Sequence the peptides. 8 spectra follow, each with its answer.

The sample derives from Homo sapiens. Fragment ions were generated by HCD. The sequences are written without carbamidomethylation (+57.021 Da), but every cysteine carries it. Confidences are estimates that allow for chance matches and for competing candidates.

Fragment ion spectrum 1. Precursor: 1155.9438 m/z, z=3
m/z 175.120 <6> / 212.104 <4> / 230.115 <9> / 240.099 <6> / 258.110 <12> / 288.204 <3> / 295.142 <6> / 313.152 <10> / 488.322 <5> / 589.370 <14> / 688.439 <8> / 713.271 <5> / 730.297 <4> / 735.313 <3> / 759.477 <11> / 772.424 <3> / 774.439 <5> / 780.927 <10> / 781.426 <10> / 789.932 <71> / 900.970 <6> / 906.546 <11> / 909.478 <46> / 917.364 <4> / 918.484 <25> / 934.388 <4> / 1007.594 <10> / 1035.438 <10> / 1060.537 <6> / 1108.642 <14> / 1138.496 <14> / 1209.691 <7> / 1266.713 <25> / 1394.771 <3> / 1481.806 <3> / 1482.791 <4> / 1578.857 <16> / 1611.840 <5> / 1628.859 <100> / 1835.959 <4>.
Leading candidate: ELPREKYLTWASRQEPSQGTTTFAVTSILR
Posterior probability: 99%
Calculated mass: 3464.8052 Da | Cleavages seen: 15 of 29 | Source protein: Immunoglobulin heavy constant alpha 1 (IGHA1, P01876) | Protein positions: 270-299 | Residues the ladder does not order: E1-R13, Q14-E15, S27-I28
What each peak is: 175.120 y(1); 230.115 int(QE-CO); 240.099 int(QE-H2O); 258.110 int(QE); 288.204 y(2); 295.142 int(PSQ-H2O); 313.152 int(PSQ); 488.322 y(4); 589.370 y(5); 688.439 y(6); 759.477 y(7); 780.927 y(15)-H2O^2; 781.426 y(15)-NH3^2; 789.932 y(15)^2; 906.546 y(8); 909.478 y(17)-H2O^2; 918.484 y(17)^2; 1007.594 y(9); 1108.642 y(10); 1209.691 y(11); 1266.713 y(12); 1394.771 y(13); 1481.806 y(14); 1578.857 y(15); 1835.959 y(17)

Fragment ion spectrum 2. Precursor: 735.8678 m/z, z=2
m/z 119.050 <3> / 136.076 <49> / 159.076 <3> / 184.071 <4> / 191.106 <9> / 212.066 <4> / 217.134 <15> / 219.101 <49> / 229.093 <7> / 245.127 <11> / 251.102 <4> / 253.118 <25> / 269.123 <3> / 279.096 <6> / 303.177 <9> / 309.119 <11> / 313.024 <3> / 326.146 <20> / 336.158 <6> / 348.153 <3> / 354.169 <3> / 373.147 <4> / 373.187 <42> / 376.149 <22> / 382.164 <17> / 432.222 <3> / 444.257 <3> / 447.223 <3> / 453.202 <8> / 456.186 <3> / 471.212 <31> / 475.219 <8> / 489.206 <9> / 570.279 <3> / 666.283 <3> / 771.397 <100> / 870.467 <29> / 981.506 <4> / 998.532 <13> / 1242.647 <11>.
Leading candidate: NNPFQVPIEEQR
Posterior probability: 99%
Calculated mass: 1469.7263 Da | Cleavages seen: 7 of 11 | Source protein: Transcription factor p65 (RELA, Q04206) | Protein positions: 138-149 | Residues the ladder does not order: P7-E9, Q11-R12
What each peak is: 212.066 b(2)-NH3; 229.093 b(2); 303.177 y(2); 309.119 b(3)-NH3; 326.146 b(3); 373.187 int(PFQ); 432.222 y(3); 456.186 b(4)-NH3; 771.397 y(6); 870.467 y(7); 981.506 y(8)-NH3; 998.532 y(8); 1242.647 y(10)

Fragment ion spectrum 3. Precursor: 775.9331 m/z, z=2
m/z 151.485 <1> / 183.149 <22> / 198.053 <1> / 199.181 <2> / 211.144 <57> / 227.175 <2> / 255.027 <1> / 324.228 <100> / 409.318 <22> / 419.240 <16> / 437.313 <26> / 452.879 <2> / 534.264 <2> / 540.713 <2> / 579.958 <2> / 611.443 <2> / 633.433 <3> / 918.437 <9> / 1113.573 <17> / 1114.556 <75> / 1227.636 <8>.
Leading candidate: PLIIPVPASEN(deam)PFR
Posterior probability: 90%
Calculated mass: 1549.8504 Da | Cleavages seen: 6 of 13 | Source protein: Guanine nucleotide-binding protein G(I)/G(S)/G(O) subunit gamma-4 (GNG4, P50150) | Protein positions: 53-66 | Residues the ladder does not order: P1-L2, P5-V6, P7-E10, P12-R14
What each peak is: 183.149 a(2); 199.181 int(LI-CO); 211.144 b(2); 227.175 int(LI); 324.228 b(3); 409.318 a(4); 419.240 y(3); 437.313 b(4); 534.264 y(4); 633.433 b(6); 918.437 y(8); 1114.556 y(10); 1227.636 y(11)

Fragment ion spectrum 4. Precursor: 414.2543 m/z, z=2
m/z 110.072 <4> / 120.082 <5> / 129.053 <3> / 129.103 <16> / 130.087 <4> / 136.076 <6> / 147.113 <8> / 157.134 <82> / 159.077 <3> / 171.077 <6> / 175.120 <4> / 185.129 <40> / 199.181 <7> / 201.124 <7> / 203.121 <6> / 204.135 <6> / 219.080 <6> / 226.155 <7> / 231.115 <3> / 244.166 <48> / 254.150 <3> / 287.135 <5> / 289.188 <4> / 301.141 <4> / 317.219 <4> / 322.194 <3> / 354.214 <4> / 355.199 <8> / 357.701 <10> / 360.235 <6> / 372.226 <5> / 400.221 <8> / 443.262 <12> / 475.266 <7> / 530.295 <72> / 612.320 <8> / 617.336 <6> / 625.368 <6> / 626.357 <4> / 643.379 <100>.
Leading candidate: ALLSAQPK
Posterior probability: 99%
Calculated mass: 826.4913 Da | Cleavages seen: 6 of 7 | Source protein: UDP-glucose:glycoprotein glucosyltransferase 1 (UGGT1, Q9NYU2) | Protein positions: 952-959 | Residues the ladder does not order: A1-L2
What each peak is: 129.103 y(1)-H2O; 130.087 y(1)-NH3; 147.113 y(1); 157.134 a(2); 159.077 int(SA); 185.129 b(2); 201.124 int(LS); 226.155 y(2)-H2O; 244.166 y(2); 287.135 int(SAQ); 322.194 y(6)^2; 354.214 y(3)-H2O; 355.199 y(3)-NH3; 372.226 y(3); 400.221 int(LSAQ); 443.262 y(4); 530.295 y(5); 625.368 y(6)-H2O; 626.357 y(6)-NH3; 643.379 y(6)

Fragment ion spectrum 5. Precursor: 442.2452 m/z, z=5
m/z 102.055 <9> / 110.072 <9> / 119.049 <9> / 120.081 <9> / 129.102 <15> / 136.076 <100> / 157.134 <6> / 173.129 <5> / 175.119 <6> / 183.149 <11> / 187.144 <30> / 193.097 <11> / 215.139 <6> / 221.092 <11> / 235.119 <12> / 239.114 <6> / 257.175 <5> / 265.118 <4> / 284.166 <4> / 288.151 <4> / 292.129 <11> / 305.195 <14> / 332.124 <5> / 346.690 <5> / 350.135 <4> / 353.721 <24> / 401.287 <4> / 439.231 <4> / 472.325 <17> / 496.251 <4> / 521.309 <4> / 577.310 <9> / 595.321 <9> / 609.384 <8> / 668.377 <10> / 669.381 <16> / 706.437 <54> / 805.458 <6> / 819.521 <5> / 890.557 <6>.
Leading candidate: GVTHTVPIYEGYALPHAILR
Posterior probability: 99%
Calculated mass: 2206.1899 Da | Cleavages seen: 11 of 19 | Residues the ladder does not order: G1-T5, Y9-Y12
What each peak is: 102.055 immonium E; 110.072 immonium H; 129.102 a(2); 136.076 immonium Y; 175.119 y(1); 193.097 int(GY-CO); 221.092 int(GY); 235.119 int(PH); 239.114 int(TH); 292.129 int(GYA); 305.195 y(5)^2; 332.124 int(YEG-H2O); 346.690 b(7)^2; 350.135 int(YEG); 353.721 y(6)^2; 401.287 y(3); 439.231 int(VTHT); 472.325 y(4); 496.251 b(5); 577.310 b(6)-H2O; 595.321 b(6); 609.384 y(5); 706.437 y(6); 805.458 b(8); 819.521 y(7); 890.557 y(8)

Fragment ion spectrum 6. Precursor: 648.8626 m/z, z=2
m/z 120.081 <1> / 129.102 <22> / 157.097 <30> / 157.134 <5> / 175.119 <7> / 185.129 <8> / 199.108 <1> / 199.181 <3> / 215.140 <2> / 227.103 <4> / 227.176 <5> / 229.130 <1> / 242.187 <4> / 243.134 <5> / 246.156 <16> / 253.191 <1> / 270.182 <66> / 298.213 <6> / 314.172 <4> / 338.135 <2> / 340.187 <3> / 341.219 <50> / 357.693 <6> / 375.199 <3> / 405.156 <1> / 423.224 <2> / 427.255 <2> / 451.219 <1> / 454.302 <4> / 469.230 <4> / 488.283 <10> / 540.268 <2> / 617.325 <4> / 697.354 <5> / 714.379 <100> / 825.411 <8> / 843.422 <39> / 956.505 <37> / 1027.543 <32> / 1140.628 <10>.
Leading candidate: (carb)-LLALEPELEAR
Posterior probability: 99%
Calculated mass: 1295.7085 Da | Cleavages seen: 10 of 10 | Source protein: Dolichyl-diphosphooligosaccharide--protein glycosyltransferase subunit 1 (RPN1, P04843) | Protein positions: 70-80 | Residues the ladder does not order: none
What each peak is: 129.102 a(1); 157.097 b(1); 157.134 int(LA-CO); 175.119 y(1); 185.129 int(LA); 199.108 int(EP-CO); 215.140 int(LE-CO); 227.103 int(EP); 229.130 y(2)-NH3; 242.187 a(2); 243.134 int(LE); 246.156 y(2); 270.182 b(2); 298.213 int(LAL); 314.172 int(ALE); 340.187 int(LEP); 341.219 b(3); 357.693 y(6)^2; 375.199 y(3); 427.255 int(LALE); 454.302 b(4); 469.230 int(LEPE); 488.283 y(4); 540.268 int(PELEA); 617.325 y(5); 697.354 y(6)-NH3; 714.379 y(6); 825.411 y(7)-H2O; 843.422 y(7); 956.505 y(8); 1027.543 y(9); 1140.628 y(10)

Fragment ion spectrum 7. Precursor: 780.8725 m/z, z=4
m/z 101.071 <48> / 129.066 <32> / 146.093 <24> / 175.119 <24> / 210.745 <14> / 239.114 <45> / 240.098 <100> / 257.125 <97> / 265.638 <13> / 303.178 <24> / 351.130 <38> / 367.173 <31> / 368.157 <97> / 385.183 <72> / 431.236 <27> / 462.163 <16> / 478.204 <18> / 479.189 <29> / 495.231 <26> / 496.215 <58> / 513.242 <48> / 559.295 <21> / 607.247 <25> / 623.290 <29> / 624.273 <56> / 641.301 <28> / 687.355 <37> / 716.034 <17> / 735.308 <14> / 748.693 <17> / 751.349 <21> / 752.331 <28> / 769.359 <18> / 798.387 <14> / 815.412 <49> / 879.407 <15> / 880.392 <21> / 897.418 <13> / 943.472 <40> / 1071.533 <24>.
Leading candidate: QQQQQQQQQQQQQQQQQQQQQQQR
Posterior probability: 99%
Calculated mass: 3119.4590 Da | Cleavages seen: 14 of 23 | Source protein: Transcriptional activator MN1 (MN1, Q10571) | Protein positions: 528-551 | Residues the ladder does not order: none
What each peak is: 101.071 a(1); 175.119 y(1); 239.114 b(2)-H2O; 240.098 b(2)-NH3; 257.125 b(2); 303.178 y(2); 367.173 b(3)-H2O; 368.157 b(3)-NH3; 385.183 b(3); 431.236 y(3); 495.231 b(4)-H2O; 496.215 b(4)-NH3; 513.242 b(4); 559.295 y(4); 623.290 b(5)-H2O; 624.273 b(5)-NH3; 641.301 b(5); 687.355 y(5); 751.349 b(6)-H2O; 752.331 b(6)-NH3; 769.359 b(6); 798.387 y(6)-NH3; 815.412 y(6); 879.407 b(7)-H2O; 880.392 b(7)-NH3; 897.418 b(7); 943.472 y(7); 1071.533 y(8)

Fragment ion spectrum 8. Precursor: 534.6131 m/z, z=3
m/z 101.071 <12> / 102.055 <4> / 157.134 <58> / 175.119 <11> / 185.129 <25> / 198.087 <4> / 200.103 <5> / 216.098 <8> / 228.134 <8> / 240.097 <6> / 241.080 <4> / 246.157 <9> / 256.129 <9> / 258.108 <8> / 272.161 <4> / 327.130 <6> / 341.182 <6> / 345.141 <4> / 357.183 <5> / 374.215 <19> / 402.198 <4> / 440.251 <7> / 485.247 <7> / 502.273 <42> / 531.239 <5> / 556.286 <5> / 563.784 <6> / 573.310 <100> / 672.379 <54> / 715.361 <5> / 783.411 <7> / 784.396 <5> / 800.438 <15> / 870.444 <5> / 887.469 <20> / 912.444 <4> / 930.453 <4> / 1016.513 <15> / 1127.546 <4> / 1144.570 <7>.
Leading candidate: ALSSVQESQVAQQAR
Posterior probability: 99%
Calculated mass: 1600.8169 Da | Cleavages seen: 12 of 14 | Source protein: Apolipoprotein C-III (APOC3, P02656) | Protein positions: 46-60 | Residues the ladder does not order: A1-L2, S4-V5
What each peak is: 101.071 immonium Q; 102.055 immonium E; 157.134 a(2); 175.119 y(1); 185.129 b(2); 198.087 int(SQ-H2O); 200.103 int(AQ); 216.098 int(SQ); 228.134 int(VQ); 240.097 int(QE-H2O); 246.157 y(2); 258.108 int(QE); 272.161 b(3); 327.130 int(QES-H2O); 341.182 b(4)-H2O; 345.141 int(QES); 374.215 y(3); 402.198 int(SSVQ); 440.251 b(5)-H2O; 485.247 y(4)-NH3; 502.273 y(4); 556.286 y(5)-NH3; 563.784 y(10)-H2O^2; 573.310 y(5); 672.379 y(6); 715.361 b(7); 783.411 y(7)-NH3; 800.438 y(7); 870.444 y(8)-NH3; 887.469 y(8); 912.444 b(9)-H2O; 930.453 b(9); 1016.513 y(9); 1127.546 y(10)-NH3; 1144.570 y(10)